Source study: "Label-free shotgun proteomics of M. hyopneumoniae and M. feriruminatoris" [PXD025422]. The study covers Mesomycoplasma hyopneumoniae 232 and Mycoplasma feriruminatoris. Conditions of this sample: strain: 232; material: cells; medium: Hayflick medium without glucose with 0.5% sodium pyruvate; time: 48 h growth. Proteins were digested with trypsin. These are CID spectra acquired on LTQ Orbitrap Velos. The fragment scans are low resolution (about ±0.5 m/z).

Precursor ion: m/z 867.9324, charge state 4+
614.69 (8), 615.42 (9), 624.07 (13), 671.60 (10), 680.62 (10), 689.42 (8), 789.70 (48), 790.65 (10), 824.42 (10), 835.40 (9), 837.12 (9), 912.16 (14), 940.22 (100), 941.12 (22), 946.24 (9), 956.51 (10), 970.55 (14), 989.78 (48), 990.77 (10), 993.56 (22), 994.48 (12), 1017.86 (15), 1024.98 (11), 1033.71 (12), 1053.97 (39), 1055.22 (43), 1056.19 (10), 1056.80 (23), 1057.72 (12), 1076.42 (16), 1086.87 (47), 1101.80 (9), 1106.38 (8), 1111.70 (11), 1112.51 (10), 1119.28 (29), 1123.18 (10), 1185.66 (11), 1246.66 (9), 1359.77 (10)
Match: LPVSYIFSHDSLMVGEDGPTHEPVEQLAMLR as its M+1 isotope (prob. 0.90)
Modifications: none
Elemental formula: C154H239N39O48S2
Monoisotopic mass: 3466.6901 Da
Bonds covered: 9 of 30
Taxon: Mesomycoplasma hyopneumoniae
Neutral mass: 3467.700 Da (M+1 peak)
Order not fixed by the main ion series: L1-P2, S4-S11, G15-D17, G18-H21, P23-R31
Peak annotations: [(624.07, "b11^2"), (680.62, "b12^2"), (789.70, "y14^2"), (940.22, "y17^2"), (946.24, "b17^2"), (989.78, "y18^2"), (1053.97, "y28^3"), (1055.22, "y19^2"), (1056.80, "y9"), (1057.72, "y9 M+1"), (1086.87, "y29^3"), (1111.70, "y20^2"), (1185.66, "y10"), (1246.66, "b11"), (1359.77, "b12")]